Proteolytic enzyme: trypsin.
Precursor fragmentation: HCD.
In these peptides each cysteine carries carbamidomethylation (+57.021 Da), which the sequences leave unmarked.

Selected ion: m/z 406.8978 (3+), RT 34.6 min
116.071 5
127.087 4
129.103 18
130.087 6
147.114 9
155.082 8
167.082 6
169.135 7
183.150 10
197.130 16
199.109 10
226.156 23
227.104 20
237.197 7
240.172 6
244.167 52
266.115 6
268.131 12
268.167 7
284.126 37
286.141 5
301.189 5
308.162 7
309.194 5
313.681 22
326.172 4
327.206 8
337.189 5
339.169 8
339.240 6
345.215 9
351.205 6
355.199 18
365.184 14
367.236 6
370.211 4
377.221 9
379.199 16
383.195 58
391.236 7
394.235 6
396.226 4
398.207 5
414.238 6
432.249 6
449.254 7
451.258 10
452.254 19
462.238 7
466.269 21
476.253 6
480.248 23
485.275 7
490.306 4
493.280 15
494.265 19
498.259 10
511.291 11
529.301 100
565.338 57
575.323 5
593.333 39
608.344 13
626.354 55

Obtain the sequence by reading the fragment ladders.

The precursor at m/z 406.8978, charge 3+, has a neutral mass of 1217.672 Da.

From a start of water plus a proton (19.018), the y ions read from the C-terminal end:
y1 147.114: +128.096 = K
y2 244.167: +97.053 = P
y3 345.215: +101.048 = T
y4 432.249: +87.034 = S
y5 529.301: +97.052 = P
y6 626.354: +97.053 = P
End of the y ladder to MH+: 592.32 = a gap, not read here

Stepping through the b ions from the N-terminus, beginning from a proton (1.007):
b2 197.130: +196.123 = possibly P + V
b3 326.172: +129.042 = E
b4 383.195: +57.023 = G
b5 480.248: +97.053 = P
b6 593.333: +113.085 = L/I

What the steps support is (196.123 Da)EGPLPPSTPK; they leave the rest open. Mass does not tell L from I, so L stands for either.

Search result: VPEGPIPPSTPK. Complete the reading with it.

The gap of 196.123 is VP, calculated 196.121.
The whole peptide comes to 1217.666 Da, against 1217.672 measured.

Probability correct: 98%
Annotated peaks: internal GP-CO (127.087) | y1-H2O (129.103) | y1-NH3 (130.087) | y1 (147.114) | internal GP (155.082) | a2 (169.135) | b2 (197.130) | internal TP (199.109) | y2-H2O (226.156) | internal PE (227.104) | y2 (244.167) | internal PEG-H2O (266.115) | internal PST-H2O (268.131) | internal GPI (268.167) | internal PEG (284.126) | internal PST (286.141) | b3-H2O (308.162) | y6²⁺ (313.681) | b3 (326.172) | y3-H2O (327.206) | y3 (345.215) | a4 (355.199) | b4-H2O (365.184) | b4 (383.195) | y4-H2O (414.238) | y4 (432.249) | a5 (452.254) | b5-H2O (462.238) | b5 (480.248) | internal PEGPI (494.265) | y5-H2O (511.291) | y5 (529.301) | a6 (565.338) | b6-H2O (575.323) | b6 (593.333) | y6-H2O (608.344) | y6 (626.354)